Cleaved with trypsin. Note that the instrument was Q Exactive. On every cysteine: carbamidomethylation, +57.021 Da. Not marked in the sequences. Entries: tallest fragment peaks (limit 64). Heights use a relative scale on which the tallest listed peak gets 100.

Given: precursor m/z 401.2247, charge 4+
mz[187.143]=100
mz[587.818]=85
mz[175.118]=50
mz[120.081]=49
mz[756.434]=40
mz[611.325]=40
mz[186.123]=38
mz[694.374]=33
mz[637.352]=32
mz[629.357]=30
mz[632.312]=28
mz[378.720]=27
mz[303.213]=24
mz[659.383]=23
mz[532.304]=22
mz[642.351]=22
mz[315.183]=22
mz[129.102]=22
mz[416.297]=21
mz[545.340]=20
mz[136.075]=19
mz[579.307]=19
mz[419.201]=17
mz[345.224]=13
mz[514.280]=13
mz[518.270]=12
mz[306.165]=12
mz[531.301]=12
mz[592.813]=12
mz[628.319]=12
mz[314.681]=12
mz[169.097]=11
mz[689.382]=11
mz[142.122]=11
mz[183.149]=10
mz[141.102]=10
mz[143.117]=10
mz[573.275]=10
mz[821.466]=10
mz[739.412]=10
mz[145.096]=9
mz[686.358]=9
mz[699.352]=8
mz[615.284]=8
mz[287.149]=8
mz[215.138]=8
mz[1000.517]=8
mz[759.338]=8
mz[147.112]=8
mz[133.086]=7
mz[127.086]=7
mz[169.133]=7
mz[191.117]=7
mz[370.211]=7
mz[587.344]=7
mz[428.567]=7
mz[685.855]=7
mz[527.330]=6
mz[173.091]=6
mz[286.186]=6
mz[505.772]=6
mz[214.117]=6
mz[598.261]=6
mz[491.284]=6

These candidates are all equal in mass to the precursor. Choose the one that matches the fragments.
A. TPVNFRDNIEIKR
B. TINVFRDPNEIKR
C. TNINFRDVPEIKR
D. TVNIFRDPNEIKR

The answer is TINVFRDPNEIKR, option B. Matched b and y ions stand at 4 for A, 12 for B, 5 for C and 9 for D.

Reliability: 99%
Fragment matches:
175.118 → y(1)+
303.213 → y(2)+
416.297 → y(3)+
545.340 → y(4)+
659.383 → y(5)+
756.434 → y(6)+
378.720 → y(6)++
514.280 → y(8)++
587.818 → y(9)++
637.352 → y(10)++
694.374 → y(11)++
215.138 → b(2)+
286.186 → y(2)-NH3+
527.330 → y(4)-H2O+
642.351 → y(5)-NH3+
739.412 → y(6)-NH3+
370.211 → y(6)-NH3++
505.772 → y(8)-NH3++
579.307 → y(9)-NH3++
685.855 → y(11)-NH3++
187.143 → a(2)+
186.123 → int(NV-CO)
214.117 → int(NV)
419.201 → int(FRD)
518.270 → int(VFRD)
120.081 → immonium F
686.358 → y(11)-NH3++ 13C